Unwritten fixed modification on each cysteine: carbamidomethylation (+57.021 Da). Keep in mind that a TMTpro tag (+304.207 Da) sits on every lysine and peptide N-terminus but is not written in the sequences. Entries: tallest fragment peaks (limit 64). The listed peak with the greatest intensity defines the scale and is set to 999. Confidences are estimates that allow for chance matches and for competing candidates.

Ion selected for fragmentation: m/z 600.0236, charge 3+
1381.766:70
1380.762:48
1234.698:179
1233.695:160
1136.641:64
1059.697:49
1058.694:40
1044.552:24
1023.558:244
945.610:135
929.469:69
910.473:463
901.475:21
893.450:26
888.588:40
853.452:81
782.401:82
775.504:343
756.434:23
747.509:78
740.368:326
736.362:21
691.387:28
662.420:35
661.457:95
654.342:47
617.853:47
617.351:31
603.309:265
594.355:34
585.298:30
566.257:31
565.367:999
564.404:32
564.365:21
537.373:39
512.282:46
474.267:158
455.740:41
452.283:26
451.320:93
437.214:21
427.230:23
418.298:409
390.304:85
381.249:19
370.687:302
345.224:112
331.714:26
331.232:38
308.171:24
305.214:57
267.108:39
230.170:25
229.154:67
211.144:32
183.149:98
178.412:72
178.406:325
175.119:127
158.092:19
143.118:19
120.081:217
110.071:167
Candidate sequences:
#1 IFPLLGLHEEGLR - 0.99
Mass error: +0.9 ppm
Intensity explained: 83%
Bond coverage: 11 of 12
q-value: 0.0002
Taxon: Homo sapiens
Precursor neutral mass: 1797.049 Da
Residues the ladder does not order: G11-L12
Labelled peaks: [(110.071, "immonium H"), (120.081, "immonium F"), (158.092, "y1-17"), (175.119, "y1"), (183.149, "internal PL-28"), (211.144, "internal PL"), (267.108, "internal HE"), (305.214, "whole tag"), (308.171, "internal GLH"), (345.224, "y3"), (370.687, "y6(2+)"), (381.249, "internal PLLG"), (390.304, "a1"), (418.298, "b1"), (427.230, "y7(2+)"), (437.214, "internal GLHE"), (455.740, "y8(2+)"), (474.267, "y4"), (512.282, "y9(2+)"), (537.373, "a2"), (565.367, "b2"), (585.298, "y5-18"), (603.309, "y5"), (617.351, "y11(2+)"), (617.853, "y11(2+) iso1"), (662.420, "b3"), (740.368, "y6"), (747.509, "a4"), (775.504, "b4"), (853.452, "y7"), (888.588, "b5"), (893.450, "y8-17"), (910.473, "y8"), (945.610, "b6"), (1023.558, "y9"), (1058.694, "b7"), (1059.697, "b7 iso1"), (1136.641, "y10"), (1233.695, "y11"), (1234.698, "y11 iso1"), (1380.762, "y12"), (1381.766, "y12 iso1")]

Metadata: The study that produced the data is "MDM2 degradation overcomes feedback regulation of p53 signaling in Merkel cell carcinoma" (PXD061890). Source organism: Homo sapiens. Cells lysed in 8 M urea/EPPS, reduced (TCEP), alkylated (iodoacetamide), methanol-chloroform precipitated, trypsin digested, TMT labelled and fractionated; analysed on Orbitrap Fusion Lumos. Protease for the digest: trypsin. Instrument: Orbitrap Fusion Lumos (fragmentation by HCD).